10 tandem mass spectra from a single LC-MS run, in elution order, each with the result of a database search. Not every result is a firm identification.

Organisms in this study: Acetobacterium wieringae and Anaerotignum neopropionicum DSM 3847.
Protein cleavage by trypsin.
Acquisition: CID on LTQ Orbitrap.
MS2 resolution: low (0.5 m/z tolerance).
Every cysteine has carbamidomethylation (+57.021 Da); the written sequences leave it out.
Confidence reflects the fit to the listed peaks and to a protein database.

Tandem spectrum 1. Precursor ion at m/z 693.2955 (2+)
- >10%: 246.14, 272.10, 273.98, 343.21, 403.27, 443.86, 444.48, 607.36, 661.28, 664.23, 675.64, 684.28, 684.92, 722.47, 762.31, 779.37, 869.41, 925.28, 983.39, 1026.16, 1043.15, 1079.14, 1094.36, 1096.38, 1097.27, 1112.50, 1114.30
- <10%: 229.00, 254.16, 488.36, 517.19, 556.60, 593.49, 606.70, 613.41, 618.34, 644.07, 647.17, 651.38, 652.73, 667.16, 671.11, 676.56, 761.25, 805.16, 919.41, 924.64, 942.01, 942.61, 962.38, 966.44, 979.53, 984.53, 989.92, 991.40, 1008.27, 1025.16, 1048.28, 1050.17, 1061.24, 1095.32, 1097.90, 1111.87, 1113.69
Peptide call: CLENM[Oxidation]DYTAPR
How sure: 99%
Alternatives: none
PTMs: oxidation on M5
Precursor mass error: +0.9 ppm
Source protein: Endo-1,4-beta-xylanase A (xynA1_1, A0A136WID8)
Protein's organism: Anaerotignum neopropionicum
Measured neutral mass: 1384.576 Da
Fragment annotation: a2 = 246.14, y2-18 = 254.16, y2 = 272.10, b2 = 273.98, y3 = 343.21, b3 = 403.27, y4 = 444.48, b4 = 517.19, y5 = 607.36, y10^2+ = 613.41, b5-17 = 647.17, b5 = 664.23, parent-18^2+ = 684.28, y6 = 722.47, b6-18 = 761.25, b6-17 = 762.31, b6 = 779.37, y7 = 869.41, b7-17 = 925.28, y8-17 = 966.44, y8 = 983.39, y8 M+1 = 984.53, b8 = 1043.15, y9-18 = 1094.36, y9-18 M+1 = 1095.32, b9-18 = 1096.38, b9-18 M+1 = 1097.27, y9 = 1112.50, y9 M+1 = 1113.69, b9 = 1114.30

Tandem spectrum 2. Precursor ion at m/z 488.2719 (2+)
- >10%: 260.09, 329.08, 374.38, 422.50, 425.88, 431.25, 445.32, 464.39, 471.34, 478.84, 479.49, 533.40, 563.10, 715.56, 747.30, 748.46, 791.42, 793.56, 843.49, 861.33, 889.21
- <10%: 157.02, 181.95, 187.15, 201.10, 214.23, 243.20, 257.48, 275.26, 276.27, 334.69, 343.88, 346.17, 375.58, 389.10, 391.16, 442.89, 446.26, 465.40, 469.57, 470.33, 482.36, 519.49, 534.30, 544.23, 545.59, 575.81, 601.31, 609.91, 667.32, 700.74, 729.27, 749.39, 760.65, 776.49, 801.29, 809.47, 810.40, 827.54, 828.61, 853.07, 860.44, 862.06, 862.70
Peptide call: MQDLIVQK via the M+1 peak
How sure: 99%
Alternatives: none
PTMs: none
Measured neutral mass: 974.529 Da (M+1 peak)
Fragment annotation: b2-17 = 243.20, b2 = 260.09, y2 = 275.26, y3 = 374.38, y3 M+1 = 375.58, y7^2+ = 422.50, b4-18 or y4-17 = 470.33, b4-17 = 471.34, parent-18^2+ = 478.84, b5 = 601.31, y6 = 715.56, b7-18 = 810.40, b7 = 828.61, y7 = 843.49

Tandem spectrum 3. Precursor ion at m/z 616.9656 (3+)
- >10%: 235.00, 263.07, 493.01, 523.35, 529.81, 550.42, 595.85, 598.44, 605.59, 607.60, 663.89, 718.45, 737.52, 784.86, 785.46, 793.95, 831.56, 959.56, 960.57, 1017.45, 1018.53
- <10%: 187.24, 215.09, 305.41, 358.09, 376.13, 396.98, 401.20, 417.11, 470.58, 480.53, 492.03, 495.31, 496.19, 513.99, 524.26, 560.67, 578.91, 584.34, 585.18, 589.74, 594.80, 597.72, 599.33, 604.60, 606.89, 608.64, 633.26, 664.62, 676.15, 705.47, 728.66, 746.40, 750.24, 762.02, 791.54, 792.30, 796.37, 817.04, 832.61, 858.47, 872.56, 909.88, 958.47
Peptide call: DFLM[Oxidation]VQDTHLTDAAQK
How sure: 99%
Alternatives: none
PTMs: oxidation on M4
Precursor mass error: +1.4 ppm
Measured neutral mass: 1847.875 Da
Fragment annotation: a2 = 235.00, b2 = 263.07, b3-18 = 358.09, b3 = 376.13, y4 = 417.11, y9^2+ = 493.01, b4 = 523.35, b4 M+1 = 524.26, y14^3+ = 529.81, y10^2+ = 550.42, y6 = 633.26, y12^2+ = 663.89, y13^2+ = 737.52, y7 = 746.40, b6 = 750.24, y14-18^2+ = 784.86, y14^2+ = 793.95

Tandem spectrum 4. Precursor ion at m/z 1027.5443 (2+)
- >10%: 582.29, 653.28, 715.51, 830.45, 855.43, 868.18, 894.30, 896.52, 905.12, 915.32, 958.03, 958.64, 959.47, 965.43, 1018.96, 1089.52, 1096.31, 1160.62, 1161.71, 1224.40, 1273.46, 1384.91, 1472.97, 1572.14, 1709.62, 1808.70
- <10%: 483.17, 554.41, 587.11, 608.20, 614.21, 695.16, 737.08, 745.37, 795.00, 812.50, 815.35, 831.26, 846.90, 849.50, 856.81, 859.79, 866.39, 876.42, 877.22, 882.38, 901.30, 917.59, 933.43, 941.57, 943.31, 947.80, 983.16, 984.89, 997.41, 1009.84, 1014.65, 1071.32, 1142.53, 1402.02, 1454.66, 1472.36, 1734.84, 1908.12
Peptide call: GYVYVAQIAMGADKNQVVK
How sure: 99%
Alternatives: none
PTMs: none
Precursor mass error: +3.6 ppm
Source protein: Pyruvate:ferredoxin oxidoreductase (nifJ_3, A0A136WEC6)
Protein's organism: Anaerotignum neopropionicum
Measured neutral mass: 2053.074 Da
Fragment annotation: b4 = 483.17, a5 = 554.41, b5 = 582.29, y5 = 587.11, b6 = 653.28, y6 = 715.51, y14^2+ = 737.08, y7-18 = 812.50, y7 = 830.45, y7 M+1 = 831.26, b16^2+ = 855.43, a8 = 866.39, y16^2+ = 868.18, b8-18 = 876.42, b8-17 = 877.22, b8 = 894.30, y8 = 901.30, b17^2+ = 905.12, y17^2+ = 917.59, y9-17 = 941.57, y9 = 958.64, y9 M+1 = 959.47, b9 = 965.43, y10 = 1089.52, b10 = 1096.31, y11-18 = 1142.53, y11 = 1160.62, y11 M+1 = 1161.71, b12 = 1224.40, y12 = 1273.46, y14-18 = 1454.66, y14 = 1472.97, b16 = 1709.62, y16 = 1734.84, b17 = 1808.70, b18 = 1908.12

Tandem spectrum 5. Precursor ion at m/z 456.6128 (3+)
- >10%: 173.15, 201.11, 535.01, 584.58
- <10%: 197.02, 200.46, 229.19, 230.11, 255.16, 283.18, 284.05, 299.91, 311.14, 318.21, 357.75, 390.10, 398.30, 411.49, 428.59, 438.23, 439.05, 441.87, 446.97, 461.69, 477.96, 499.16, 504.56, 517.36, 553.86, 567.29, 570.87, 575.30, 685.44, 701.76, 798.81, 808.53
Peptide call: SLVNADGILKIPK
How sure: 60%
Alternatives: none
Measured neutral mass: 1366.817 Da
Fragment annotation: a2 = 173.15, b2 = 201.11, y9^2+ = 477.96, y10^2+ = 535.01, b11-18^2+ = 553.86, y11^2+ = 584.58

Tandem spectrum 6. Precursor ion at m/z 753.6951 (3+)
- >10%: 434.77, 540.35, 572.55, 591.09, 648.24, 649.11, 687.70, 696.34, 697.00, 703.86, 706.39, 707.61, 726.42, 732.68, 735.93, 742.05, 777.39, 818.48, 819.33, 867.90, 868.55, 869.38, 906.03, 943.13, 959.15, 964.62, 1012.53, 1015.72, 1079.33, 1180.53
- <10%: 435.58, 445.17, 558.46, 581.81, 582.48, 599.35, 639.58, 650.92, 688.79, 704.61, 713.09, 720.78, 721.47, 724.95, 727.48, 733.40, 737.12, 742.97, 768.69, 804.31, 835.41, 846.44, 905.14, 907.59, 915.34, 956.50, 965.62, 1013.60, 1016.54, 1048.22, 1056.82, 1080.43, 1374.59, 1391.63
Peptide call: PPLHEFM[Oxidation]PNTDEEFEVLAK
How sure: 99%
Alternatives: none
PTMs: oxidation on M7
Precursor mass error: +3.1 ppm
Source protein: Pyruvate, phosphate dikinase (ppdK, A0A136WJ78)
Protein's organism: Anaerotignum neopropionicum
Measured neutral mass: 2258.063 Da
Fragment annotation: b7^2+ = 434.77, b4 = 445.17, b9^2+ or y9^2+ = 540.35, b10-18^2+ or y10-18^2+ = 581.81, y10^2+ or b10^2+ = 591.09, b11^2+ or y11^2+ = 648.24, y12^2+ = 696.34, b12-18^2+ = 703.86, y6 = 706.39, b12^2+ = 713.09, b13^2+ = 777.39, y7-17 = 818.48, y7-17 M+1 = 819.33, y7 = 835.41, b7 = 868.55, b7 M+1 = 869.38, b15^2+ = 915.34, y8 = 964.62, b17-18^2+ = 1012.53, b18^2+ = 1056.82, b9 or y9 = 1079.33, y10 or b10 = 1180.53, y12-17 = 1374.59, y12 = 1391.63

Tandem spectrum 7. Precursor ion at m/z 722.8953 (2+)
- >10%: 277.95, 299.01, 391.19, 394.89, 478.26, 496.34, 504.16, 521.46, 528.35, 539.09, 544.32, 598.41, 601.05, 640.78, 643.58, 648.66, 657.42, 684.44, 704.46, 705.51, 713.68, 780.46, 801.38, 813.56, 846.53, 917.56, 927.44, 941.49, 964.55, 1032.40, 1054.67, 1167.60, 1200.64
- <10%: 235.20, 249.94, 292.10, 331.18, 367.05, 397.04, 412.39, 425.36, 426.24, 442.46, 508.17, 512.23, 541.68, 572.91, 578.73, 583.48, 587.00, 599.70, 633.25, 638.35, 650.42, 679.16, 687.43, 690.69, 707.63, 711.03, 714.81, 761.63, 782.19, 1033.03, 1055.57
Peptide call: NYLIQERPDAIL
How sure: 99%
Alternatives: none
PTMs: none
Precursor mass error: +2.7 ppm
Source protein: Ferrous iron transport protein B (feoB_2, A0A136WCM2)
Protein's organism: Anaerotignum neopropionicum
Measured neutral mass: 1443.776 Da
Fragment annotation: b3 = 391.19, y5 = 528.35, b10^2+ = 601.05, b11^2+ = 657.42, y6 = 684.44, y7 = 813.56, b7 = 917.56, y8 = 941.49, y9 = 1054.67, y9 M+1 = 1055.57, y10 = 1167.60, b10 = 1200.64

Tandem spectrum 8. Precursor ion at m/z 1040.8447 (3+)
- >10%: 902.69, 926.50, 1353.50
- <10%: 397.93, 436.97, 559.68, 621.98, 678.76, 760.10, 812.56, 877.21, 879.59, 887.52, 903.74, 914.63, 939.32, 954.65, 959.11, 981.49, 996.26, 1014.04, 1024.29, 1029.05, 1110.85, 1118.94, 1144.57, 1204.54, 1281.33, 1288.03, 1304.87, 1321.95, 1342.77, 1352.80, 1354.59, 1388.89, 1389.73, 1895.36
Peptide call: unassigned
Measured neutral mass: 3119.512 Da

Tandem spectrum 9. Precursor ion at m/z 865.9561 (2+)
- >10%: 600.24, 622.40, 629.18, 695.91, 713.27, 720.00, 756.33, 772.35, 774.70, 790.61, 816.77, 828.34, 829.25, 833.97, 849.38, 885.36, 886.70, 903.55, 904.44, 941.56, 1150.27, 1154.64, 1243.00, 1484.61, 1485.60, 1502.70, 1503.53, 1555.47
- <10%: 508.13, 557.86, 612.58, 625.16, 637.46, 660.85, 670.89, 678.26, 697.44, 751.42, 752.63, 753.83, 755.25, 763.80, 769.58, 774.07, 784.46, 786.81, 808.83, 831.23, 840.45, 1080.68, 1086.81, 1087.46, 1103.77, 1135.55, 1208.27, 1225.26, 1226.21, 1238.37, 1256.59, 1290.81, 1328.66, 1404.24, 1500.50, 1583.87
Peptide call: EKDGFNVIPEIM[Oxidation]IPL
How sure: 85%
Alternatives: none
PTMs: oxidation on M12
Precursor mass error: +0.9 ppm
Measured neutral mass: 1729.898 Da
Fragment annotation: b7-18 = 772.35, b7 = 790.61, y7 = 828.34, y7 M+1 = 829.25, b8-18 = 885.36, b8 = 903.55, b8 M+1 = 904.44, y8 = 941.56, y10 = 1154.64, b13 = 1502.70, b13 M+1 = 1503.53, y14-18 = 1583.87

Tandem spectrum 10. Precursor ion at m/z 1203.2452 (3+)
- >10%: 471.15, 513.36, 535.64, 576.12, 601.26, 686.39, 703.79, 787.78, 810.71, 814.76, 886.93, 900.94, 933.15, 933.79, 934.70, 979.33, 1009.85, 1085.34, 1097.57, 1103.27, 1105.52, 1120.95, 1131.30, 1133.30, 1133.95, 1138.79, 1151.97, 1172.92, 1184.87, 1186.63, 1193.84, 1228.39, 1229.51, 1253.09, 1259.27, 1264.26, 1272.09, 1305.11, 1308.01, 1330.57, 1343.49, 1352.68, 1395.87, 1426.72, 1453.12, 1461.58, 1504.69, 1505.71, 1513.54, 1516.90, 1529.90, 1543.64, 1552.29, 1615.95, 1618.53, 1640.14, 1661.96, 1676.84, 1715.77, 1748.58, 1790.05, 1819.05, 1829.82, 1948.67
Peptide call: QISDGGQAM[Oxidation]AQGATEQASAIQ[Deamidated]ELTASIDEIAQETK
How sure: 75%
Alternatives: QISDGGQAM[Oxidation]AQGATEQ[Deamidated]ASAIQELTASIDEIAQETK [5%]
The peaks do not settle the modification site.
Measured neutral mass: 3606.714 Da
Fragment annotation under the best match: y5 = 576.12, b7 = 686.39, b19-18^2+ = 900.94, y8 = 933.15, y19^2+ = 1009.85, b11-18 = 1085.34, b11 = 1103.27, y10 = 1133.30, y21^2+ = 1138.79, b23^2+ = 1151.97, y24^2+ = 1253.09, y26-18^2+ = 1343.49, y26^2+ = 1352.68, b28^2+ = 1395.87, y28-17^2+ or y28-18^2+ = 1453.12, b15 or y28^2+ = 1461.58, b30^2+ = 1516.90, b31-18^2+ or b31-17^2+ = 1543.64, b31^2+ = 1552.29, b32^2+ = 1615.95, y32^2+ = 1640.14, y15 = 1676.84, y16 = 1790.05